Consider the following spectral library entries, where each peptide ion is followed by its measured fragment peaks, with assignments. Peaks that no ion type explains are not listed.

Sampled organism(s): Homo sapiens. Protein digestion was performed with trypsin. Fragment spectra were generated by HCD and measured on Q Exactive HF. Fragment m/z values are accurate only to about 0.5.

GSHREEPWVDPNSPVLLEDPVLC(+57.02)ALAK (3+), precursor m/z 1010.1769
218.2	102 y2
282.1	107 b3
284.1	159 b5 2+
397.3	211 b7 2+
402.3	124 y4
490.3	117 b8 2+
498.1	97 b13 3+
562.3	195 y5
597.5	179 b10 2+
668.3	166 a6
675.4	216 y6
696.3	348 b6
697.4	173 b6 isotope
793.3	104 b7
871.5	408 y8
872.5	239 y8 isotope
951.4	139 a8
979.4	178 b8
986.5	115 y9
1050.5	270 a9
1078.4	266 b9
1115.5	149 y10
1116.6	96 y10 isotope
1193.5	999 b10
1194.5	654 b10 isotope
1228.5	177 y11
1341.7	123 y12
Match probability: 0.99

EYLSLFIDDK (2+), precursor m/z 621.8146
129.1	91 y1-H2O
136.0	398 imm(Y)
147.2	139 y1
244.1	119 y2-H2O
245.1	133 y2-NH3
262.1	409 y2
265.1	764 a2
275.2	133 b2-H2O
293.1	207 b2
376.2	526 y6 2+
377.1	999 y3
388.2	116 b3-H2O
475.3	137 b4-H2O
490.3	312 y4
491.2	85 y4 isotope
588.3	72 b5-H2O
637.3	484 y5
750.4	240 y6
837.4	647 y7
950.5	244 y8
Match probability: 0.99

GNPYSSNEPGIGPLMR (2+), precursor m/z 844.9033
136.1	70 imm(Y)
155.2	47 b2-NH3
172.1	77 b2
175.2	196 y1
241.2	49 a3
252.1	46 b3-NH3
269.1	60 b3
415.2	67 b4-NH3
499.3	59 y4-NH3
516.2	114 y4
556.3	85 y5-NH3
573.3	251 y5
686.4	44 y6
743.4	53 y7
823.4	106 y8-NH3
840.5	999 y8
841.5	130 y8 isotope
951.6	46 y9-H2O
969.5	86 y9
1083.6	144 y10
1170.5	241 y11
1171.6	50 y11 isotope
1257.6	442 y12
1258.6	66 y12 isotope
1420.7	112 y13
Match probability: 0.99

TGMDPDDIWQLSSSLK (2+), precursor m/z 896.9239
131.1	291 a2
147.1	273 y1
260.3	184 y2
290.2	216 b3
347.2	393 y3
387.2	175 b4-H2O
405.1	397 b4
434.2	376 y4
521.3	802 y5
522.2	221 y5 isotope
599.2	296 b6-H2O
634.3	722 y6
635.3	192 y6 isotope
744.4	172 y7-H2O
745.4	329 y7-NH3
762.4	409 y7
948.5	999 y8
949.5	455 y8 isotope
1061.6	244 y9
1176.6	278 y10
1388.7	616 y12
1389.7	494 y12 isotope
Match probability: 0.99

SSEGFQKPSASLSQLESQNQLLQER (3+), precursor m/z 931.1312
147.1	241 a2
175.1	859 y1
286.2	204 y2-H2O or b3-H2O
304.2	491 y2
333.1	248 a4
343.2	271 b4-H2O
361.1	181 b4
415.3	191 y3-NH3
432.1	668 y3
433.2	184 y3 isotope
508.3	176 b5
545.3	999 y4
546.5	220 y4 isotope
636.4	189 b6
658.4	395 y5
786.4	344 y6
900.5	681 y7
901.4	362 y7 isotope
1019.5	173 b10
1028.5	374 y8
1088.5	235 b11-H2O
1098.5	176 y9-NH3
1106.4	208 b11
1115.5	699 y9
1116.5	527 y9 isotope
1227.6	198 y10-NH3
1357.7	213 y11
1358.7	199 y11 isotope
Match probability: 0.99

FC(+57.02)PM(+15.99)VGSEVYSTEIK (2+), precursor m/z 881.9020
136.1	443 imm(Y)
147.2	454 y1
260.1	559 y2
280.2	312 a2
308.2	350 b2
389.3	302 y3
577.3	848 y5
740.4	598 y6
839.4	264 y7
968.6	233 y8
1055.5	448 y9
1112.6	999 y10
1113.7	246 y10 isotope
1211.6	733 y11
Match probability: 0.99